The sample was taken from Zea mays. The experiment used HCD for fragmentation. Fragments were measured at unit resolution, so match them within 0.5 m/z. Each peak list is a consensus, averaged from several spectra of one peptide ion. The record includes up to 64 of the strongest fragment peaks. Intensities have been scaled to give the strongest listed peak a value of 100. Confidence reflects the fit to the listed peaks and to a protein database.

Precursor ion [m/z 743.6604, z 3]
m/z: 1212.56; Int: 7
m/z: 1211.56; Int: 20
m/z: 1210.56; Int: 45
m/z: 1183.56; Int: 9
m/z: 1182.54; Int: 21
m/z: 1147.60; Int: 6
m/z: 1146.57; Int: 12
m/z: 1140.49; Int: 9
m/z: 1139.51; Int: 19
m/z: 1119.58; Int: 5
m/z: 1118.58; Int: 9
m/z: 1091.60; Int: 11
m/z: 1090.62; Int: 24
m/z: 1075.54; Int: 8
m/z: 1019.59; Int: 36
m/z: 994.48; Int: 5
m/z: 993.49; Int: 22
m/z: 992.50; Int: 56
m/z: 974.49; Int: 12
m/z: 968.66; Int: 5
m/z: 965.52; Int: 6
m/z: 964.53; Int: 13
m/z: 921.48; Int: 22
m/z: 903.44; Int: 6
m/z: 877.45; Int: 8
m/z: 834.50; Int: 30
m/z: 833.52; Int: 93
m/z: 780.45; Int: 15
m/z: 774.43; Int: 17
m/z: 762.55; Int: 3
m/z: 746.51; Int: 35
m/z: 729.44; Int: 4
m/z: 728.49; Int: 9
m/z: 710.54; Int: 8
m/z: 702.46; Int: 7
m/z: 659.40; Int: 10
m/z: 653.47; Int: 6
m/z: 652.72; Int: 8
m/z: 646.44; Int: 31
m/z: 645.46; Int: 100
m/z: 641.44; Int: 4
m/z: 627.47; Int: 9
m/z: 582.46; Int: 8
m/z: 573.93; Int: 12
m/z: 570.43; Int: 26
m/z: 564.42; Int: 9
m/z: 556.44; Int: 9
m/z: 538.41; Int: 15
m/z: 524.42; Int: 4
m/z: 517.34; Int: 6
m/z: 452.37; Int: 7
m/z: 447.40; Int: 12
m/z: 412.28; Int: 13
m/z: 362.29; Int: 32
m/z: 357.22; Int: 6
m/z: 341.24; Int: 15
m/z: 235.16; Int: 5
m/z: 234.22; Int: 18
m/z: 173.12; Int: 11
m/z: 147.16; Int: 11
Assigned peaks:
- y1 +K, 147.16
- y2 +S, 234.22
- y4 +GA, 362.29
- y6 +PW, 645.46
- y7 +T, 746.51
- y8 +S, 833.52
- y9 +W, 1019.59
- y10 +A, 1090.62
- b2 +DG, 173.12
- b7, 659.40
- b8 +D, 774.43
- b9 +F, 921.48
- b10 +A, 992.50
- b11 +M[+15.9949], 1139.51
- b11 2+, 570.43
- b12 +A, 1210.56
- y6-H2O, 627.47
- b5-NH3, 357.22
- b7-H2O, 641.44
- b9-H2O, 903.44
- b10-H2O, 974.49
- y13 2+ or y7-H2O, 728.49
- y6 iso1, 646.44
- y8 iso1, 834.50
- b10 iso1, 993.49
- y10 iso1, 1091.60
- b11 iso1, 1140.49
- b12 iso1, 1211.56
Putative peptide: DGGGSERDFAM[+15.9949]AWSTPWGASK, probability 0.99
PTMs: oxidation on M11; Intensity explained: 72%; Cleavages seen: 13 of 20